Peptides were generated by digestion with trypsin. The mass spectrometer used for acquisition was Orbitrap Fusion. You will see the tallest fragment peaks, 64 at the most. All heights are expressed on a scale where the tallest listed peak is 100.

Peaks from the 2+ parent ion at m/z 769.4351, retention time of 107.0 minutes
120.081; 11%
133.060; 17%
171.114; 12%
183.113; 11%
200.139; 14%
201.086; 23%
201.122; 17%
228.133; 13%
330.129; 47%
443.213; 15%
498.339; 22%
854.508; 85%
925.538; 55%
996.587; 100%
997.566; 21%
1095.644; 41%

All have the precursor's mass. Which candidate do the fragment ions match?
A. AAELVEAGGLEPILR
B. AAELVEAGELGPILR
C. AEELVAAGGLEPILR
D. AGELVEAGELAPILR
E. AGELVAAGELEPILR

The answer is AEELVAAGGLEPILR, option C.

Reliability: 99%
Annotated peaks:
* 171.114 = int(VA)
* 201.086 = b2
* 228.133 = int(GGL)
* 330.129 = b3
* 443.213 = b4
* 498.339 = y4
* 854.508 = y8
* 925.538 = y9
* 996.587 = y10
* 1095.644 = y11